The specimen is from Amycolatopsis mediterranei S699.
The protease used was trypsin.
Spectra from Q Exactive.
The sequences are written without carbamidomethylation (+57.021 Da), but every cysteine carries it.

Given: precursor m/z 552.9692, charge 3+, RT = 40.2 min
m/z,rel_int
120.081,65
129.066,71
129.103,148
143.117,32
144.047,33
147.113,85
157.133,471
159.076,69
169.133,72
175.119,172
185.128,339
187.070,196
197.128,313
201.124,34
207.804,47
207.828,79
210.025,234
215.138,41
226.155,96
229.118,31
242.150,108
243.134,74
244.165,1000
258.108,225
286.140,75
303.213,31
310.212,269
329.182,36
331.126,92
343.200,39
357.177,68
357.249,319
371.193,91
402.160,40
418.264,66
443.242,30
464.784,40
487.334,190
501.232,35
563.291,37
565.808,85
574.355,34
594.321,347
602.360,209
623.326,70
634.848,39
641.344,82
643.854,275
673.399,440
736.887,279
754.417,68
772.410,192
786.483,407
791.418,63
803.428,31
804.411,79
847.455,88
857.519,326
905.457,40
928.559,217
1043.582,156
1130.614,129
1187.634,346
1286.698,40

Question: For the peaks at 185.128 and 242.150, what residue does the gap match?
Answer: The spacing of 57.022 matches glycine (G), whose residue mass is 57.021.

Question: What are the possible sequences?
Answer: IAGEVGSDAALADALKR (almost certain, 99%)

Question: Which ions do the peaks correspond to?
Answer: internal-AG = 129.07; a2 = 157.13; internal-GE-CO = 159.08; y1 = 175.12; b2 = 185.13; internal-GE = 187.07; internal-EV-CO = 201.12; internal-EV = 229.12; b3 = 242.15; internal-AGE = 258.11; internal-GEV = 286.14; y2 = 303.21; internal-GSDA = 331.13; a4 = 343.20; internal-AGEV = 357.18; b4 = 371.19; y9²⁺ = 464.78; y4 = 487.33; y11²⁺ = 565.81; y12²⁺ = 594.32; y5 = 602.36; y13-H2O²⁺ = 634.85; y13²⁺ = 643.85; y6 = 673.40; y15²⁺ = 736.89; y16²⁺ = 772.41; y7 = 786.48; y8 = 857.52; y9 = 928.56; y10 = 1043.58; y11 = 1130.61; y12 = 1187.63; y13 = 1286.70
Another precursor seems to contribute: KWGAPTITNDGVSIAK/3 at m/z 553.30, with y1 = 147.11; y4 = 418.26; b4 = 443.24; y6 = 574.36; b6 = 641.34; y8 = 803.43